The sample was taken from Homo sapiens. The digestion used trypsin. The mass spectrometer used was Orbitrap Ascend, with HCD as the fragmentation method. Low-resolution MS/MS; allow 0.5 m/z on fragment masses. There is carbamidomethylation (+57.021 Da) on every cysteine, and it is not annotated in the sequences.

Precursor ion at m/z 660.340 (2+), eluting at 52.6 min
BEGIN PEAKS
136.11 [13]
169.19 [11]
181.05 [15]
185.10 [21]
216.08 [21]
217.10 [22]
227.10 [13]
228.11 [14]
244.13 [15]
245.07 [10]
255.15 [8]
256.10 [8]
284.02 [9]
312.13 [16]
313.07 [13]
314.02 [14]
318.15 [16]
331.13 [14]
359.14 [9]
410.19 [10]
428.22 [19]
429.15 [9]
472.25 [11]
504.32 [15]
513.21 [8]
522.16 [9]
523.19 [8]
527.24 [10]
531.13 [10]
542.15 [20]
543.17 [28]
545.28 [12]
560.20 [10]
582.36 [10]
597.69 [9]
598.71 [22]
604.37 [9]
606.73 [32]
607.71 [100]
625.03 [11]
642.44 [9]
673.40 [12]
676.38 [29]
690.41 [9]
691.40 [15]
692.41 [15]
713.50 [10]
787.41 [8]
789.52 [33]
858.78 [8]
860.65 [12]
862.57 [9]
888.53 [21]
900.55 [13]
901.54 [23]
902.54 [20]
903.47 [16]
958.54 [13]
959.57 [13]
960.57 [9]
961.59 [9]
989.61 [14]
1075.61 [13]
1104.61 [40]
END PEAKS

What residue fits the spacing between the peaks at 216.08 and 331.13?
The gap equals 115.05 and corresponds to aspartate (D), which has a residue mass of 115.03.

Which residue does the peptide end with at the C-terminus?
Lysine, K.

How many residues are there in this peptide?
Residue count: 11.

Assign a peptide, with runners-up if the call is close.
SQDTVLMNLYK(+8.01), probability 0.99

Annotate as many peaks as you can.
{"imm Y": 136.11, "b2": 216.08, "b3-NH3": 314.02, "y2": 318.15, "b3": 331.13, "b5-H2O": 513.21, "y4": 545.28, "y5": 676.38, "y6": 789.52, "y7": 888.53, "y8": 989.61, "y9": 1104.61}

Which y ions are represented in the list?
y2, y4, y5, y6, y7, y8 and y9.